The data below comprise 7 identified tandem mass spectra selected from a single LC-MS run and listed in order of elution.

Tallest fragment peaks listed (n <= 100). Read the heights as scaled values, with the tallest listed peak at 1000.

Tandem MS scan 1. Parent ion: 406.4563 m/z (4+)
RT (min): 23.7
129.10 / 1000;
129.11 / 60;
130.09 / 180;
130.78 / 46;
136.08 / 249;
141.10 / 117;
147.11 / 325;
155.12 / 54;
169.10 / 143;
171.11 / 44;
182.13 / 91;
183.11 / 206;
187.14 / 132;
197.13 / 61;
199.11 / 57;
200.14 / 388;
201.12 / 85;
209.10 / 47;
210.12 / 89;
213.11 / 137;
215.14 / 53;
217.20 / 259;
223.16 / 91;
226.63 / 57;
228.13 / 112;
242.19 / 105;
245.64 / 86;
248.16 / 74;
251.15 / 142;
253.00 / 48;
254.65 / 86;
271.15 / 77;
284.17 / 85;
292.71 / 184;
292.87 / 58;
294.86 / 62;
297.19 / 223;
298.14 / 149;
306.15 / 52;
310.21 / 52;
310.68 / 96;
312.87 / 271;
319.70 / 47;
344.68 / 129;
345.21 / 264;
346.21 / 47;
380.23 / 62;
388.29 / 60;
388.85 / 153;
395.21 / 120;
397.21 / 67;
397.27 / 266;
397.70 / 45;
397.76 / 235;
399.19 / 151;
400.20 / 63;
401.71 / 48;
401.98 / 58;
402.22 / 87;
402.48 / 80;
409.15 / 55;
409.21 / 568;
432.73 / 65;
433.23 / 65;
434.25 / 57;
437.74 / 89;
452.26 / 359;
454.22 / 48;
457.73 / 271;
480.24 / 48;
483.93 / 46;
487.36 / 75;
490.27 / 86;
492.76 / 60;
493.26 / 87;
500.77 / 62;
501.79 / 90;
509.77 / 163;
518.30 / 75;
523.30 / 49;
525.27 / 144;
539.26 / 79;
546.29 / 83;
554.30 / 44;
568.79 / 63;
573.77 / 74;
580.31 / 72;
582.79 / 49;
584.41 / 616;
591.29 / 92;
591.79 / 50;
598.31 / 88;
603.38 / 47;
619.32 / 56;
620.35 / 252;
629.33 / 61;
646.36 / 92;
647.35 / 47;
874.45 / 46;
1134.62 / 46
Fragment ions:
129.10	y1-H2O
409.21	b7++
147.11	y1
457.73	b8++
345.21	y3
136.08	immonium Y
130.09	y1-NH3
344.68	b6++
546.29	y5
539.26	b9++
271.15	b3
248.16	y2
573.77	b10-H2O++
400.20	b7-H2O++
129.11	a1
582.79	b10++
Leading candidate: RGGNRFEPYSNPTK
Est. probability: 99%

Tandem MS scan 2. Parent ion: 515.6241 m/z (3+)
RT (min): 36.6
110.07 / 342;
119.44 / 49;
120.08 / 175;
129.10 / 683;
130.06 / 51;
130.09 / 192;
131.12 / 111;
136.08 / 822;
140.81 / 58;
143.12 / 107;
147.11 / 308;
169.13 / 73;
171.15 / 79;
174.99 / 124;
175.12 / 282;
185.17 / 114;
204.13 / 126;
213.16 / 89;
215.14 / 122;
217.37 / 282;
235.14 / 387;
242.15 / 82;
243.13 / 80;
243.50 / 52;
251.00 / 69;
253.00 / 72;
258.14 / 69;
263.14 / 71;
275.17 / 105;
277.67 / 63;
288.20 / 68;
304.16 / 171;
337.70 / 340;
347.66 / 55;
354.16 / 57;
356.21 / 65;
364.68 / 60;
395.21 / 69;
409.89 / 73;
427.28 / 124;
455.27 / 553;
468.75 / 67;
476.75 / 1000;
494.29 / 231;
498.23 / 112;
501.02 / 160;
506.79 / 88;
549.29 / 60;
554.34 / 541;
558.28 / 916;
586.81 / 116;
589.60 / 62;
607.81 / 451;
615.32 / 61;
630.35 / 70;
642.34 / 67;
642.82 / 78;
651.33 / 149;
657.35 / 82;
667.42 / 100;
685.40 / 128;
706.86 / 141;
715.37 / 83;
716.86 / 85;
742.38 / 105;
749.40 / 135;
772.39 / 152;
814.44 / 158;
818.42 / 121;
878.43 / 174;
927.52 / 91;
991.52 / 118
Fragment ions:
129.10	y1-H2O
455.27	b5
554.34	b6
147.11	y1
494.29	parent-CH4SO+++
130.09	y1-NH3
878.43	y7
814.44	y7-CH4SO
749.40	y6
685.40	y6-CH4SO
204.13	y2
427.28	a5
991.52	y8
586.81	y10-NH3++
667.42	b7
927.52	y8-CH4SO
356.21	b4
277.67	b6++
615.32	y11-NH3++
Leading candidate: RAAGVVLEM[+15.9949]IREGK
Est. probability: 99%

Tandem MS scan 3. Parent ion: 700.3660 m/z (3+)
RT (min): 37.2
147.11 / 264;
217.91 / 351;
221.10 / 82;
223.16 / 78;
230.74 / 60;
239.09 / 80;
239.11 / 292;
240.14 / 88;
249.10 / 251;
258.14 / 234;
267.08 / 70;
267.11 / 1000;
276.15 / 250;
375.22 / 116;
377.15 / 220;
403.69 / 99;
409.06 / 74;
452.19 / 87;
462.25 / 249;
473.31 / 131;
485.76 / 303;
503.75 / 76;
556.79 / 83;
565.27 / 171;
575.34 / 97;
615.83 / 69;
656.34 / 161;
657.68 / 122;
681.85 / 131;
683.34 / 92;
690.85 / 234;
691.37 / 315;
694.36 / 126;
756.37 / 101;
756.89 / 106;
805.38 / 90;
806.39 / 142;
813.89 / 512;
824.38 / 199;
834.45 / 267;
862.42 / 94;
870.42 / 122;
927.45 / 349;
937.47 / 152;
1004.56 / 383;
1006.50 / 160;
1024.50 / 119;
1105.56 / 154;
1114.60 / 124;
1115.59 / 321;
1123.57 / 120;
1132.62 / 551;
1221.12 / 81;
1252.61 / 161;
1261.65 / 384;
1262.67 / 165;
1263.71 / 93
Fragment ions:
813.89	b16++
927.45	b18++
485.76	b9++
147.11	y1
656.34	b13++
473.31	y4
694.36	parent-H2O+++
870.42	b17++
1024.50	b10-NH3
756.37	b15++
683.34	b14-NH3++
805.38	b16-NH3++
556.79	b11++
Leading candidate: RSTRVPGTDAAAQAEDLNVK
Est. probability: 90%
Probable co-eluting peptide: HEQGLSTALSVEK/2 at m/z 699.86, with b2 267.11, y2 276.15, y3 375.22, b4 452.19, y4 462.25, b5 565.27, y5 575.34, b8 824.38, b9 937.47, y10 1004.56, b11 1123.57, y11 1132.62, b12 1252.61

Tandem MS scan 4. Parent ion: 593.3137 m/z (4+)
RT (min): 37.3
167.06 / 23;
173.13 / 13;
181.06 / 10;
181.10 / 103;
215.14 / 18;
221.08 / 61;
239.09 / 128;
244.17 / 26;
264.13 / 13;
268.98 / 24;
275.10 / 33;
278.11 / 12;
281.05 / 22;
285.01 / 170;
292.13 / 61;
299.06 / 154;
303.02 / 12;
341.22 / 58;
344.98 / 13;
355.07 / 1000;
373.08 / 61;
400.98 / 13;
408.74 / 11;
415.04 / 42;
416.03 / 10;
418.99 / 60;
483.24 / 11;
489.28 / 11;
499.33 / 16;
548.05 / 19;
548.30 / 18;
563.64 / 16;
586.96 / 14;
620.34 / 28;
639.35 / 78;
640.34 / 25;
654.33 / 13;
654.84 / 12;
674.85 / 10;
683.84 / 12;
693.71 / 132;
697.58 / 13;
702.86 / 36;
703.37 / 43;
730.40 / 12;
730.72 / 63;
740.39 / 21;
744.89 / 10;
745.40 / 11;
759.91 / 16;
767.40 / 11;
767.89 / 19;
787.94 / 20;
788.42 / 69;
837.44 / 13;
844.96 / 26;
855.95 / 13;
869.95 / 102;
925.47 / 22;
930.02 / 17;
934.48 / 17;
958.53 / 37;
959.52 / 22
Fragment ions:
693.71	y20+++
639.35	y19+++
292.13	b2
341.22	y3
958.53	y19++
275.10	b2-NH3
620.34	y18+++
244.17	y2
844.96	y16++
787.94	y15++
930.02	y18++
563.64	y16+++
264.13	a2
489.28	y9++
Leading candidate: YQYGGLNSGRPVTPPRTANPPK
Est. probability: 90%

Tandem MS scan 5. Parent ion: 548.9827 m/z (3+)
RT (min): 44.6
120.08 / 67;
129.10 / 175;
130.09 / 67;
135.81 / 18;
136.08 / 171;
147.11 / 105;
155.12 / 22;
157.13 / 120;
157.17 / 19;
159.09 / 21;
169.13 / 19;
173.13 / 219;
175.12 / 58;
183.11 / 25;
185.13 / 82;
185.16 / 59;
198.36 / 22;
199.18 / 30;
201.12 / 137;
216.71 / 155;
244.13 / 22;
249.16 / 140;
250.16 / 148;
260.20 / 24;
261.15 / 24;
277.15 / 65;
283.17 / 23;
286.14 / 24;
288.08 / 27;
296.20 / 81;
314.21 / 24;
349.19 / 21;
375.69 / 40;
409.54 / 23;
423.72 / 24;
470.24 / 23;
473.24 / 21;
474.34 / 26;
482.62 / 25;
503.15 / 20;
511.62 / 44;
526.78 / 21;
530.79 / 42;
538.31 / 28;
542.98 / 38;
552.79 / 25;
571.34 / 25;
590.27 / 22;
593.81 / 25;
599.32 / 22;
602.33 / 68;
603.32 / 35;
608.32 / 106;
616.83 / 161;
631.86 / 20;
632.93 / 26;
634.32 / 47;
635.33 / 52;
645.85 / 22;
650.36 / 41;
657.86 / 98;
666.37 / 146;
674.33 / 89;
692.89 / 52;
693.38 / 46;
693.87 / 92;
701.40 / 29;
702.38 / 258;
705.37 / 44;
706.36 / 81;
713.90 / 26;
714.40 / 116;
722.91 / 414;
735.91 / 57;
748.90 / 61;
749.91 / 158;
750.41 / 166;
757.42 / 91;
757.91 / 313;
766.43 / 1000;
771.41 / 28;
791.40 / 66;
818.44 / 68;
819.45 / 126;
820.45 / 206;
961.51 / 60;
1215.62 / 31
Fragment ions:
766.43	y13++
722.91	y12++
757.91	y13-NH3++
173.13	a2
129.10	y1-H2O
136.08	immonium Y
750.41	b13++ 13C
616.83	y10++
749.91	b13++
666.37	y11++
201.12	b2
714.40	y12-NH3++
608.32	y10-NH3++
147.11	y1
657.86	y11-NH3++
757.42	y13-H2O++
296.20	b3-H2O
130.09	y1-NH3
692.89	b12++
542.98	parent-H2O+++
1215.62	y10-NH3
183.11	b2-H2O
571.34	b10++
261.15	y2
314.21	b3
244.13	y2-NH3
159.09	immonium W
Leading candidate: LSIVPVRRGYWGNK
Est. probability: 99%

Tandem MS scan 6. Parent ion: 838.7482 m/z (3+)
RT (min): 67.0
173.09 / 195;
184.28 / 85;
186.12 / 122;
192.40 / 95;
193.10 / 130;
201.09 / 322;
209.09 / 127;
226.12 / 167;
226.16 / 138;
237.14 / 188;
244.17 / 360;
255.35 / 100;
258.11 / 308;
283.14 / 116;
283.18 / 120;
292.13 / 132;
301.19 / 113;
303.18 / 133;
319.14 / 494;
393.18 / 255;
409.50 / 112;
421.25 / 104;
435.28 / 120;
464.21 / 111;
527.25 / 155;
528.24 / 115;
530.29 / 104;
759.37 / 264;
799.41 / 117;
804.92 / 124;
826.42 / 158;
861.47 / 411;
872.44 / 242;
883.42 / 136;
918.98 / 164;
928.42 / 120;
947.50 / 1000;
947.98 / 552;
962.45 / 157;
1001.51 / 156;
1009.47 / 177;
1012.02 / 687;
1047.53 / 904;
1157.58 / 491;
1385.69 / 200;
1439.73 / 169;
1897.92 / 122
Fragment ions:
947.50	y16++
1047.53	y18++
1012.02	y17++
1157.58	y20++
861.47	y14++
201.09	b2
258.11	b3
173.09	a2
918.98	y15++
292.13	GYA internal
804.92	y13++
435.28	y3
Leading candidate: AEGYAEGDLTLYHRTSVTDFLR
Est. probability: 90%

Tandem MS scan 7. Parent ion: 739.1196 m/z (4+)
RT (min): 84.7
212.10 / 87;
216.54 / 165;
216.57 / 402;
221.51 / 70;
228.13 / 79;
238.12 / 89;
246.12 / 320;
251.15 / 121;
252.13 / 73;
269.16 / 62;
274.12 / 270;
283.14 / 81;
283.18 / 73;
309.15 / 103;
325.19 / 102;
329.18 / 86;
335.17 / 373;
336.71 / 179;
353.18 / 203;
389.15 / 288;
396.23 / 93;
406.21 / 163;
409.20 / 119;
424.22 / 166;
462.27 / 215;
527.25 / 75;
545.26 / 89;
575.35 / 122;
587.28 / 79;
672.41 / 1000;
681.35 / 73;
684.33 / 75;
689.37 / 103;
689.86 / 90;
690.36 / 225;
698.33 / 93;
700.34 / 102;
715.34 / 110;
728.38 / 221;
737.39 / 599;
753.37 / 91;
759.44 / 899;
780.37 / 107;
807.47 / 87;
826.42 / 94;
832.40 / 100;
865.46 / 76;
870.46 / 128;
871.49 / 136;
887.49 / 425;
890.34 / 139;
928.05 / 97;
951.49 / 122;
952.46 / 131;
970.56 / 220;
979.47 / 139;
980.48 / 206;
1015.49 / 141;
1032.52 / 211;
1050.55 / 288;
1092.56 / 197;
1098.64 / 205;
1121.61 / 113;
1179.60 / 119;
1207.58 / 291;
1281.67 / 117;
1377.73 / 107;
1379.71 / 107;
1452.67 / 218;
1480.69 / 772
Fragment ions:
672.41	y6
759.44	y7
1480.69	b13
737.39	y14++
887.49	y8
246.12	a2
389.15	b3
274.12	b2
728.38	y14-H2O++
462.27	y4
353.18	PPGT internal
336.71	y6++
424.22	PPGTA internal
952.46	b7
575.35	y5
587.28	PPGTAY internal
252.13	PPG internal
Leading candidate: SWDIFFRNTNAGAPPGTAYQSPLSLSR
Est. probability: 90%

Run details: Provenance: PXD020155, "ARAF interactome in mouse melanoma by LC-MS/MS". Source organism: Mus musculus. Experimental condition: strain: NRAS-mutated mouse melanoma cells; material: cultured melanoma cells; medium: HAM F-12 with 10% fetal bovine serum; extract: anti-ARAF immunoprecipitation, on-bead tryptic digest. The digest was prepared with trypsin. Instrument and fragmentation method: Q Exactive HF-X, HCD.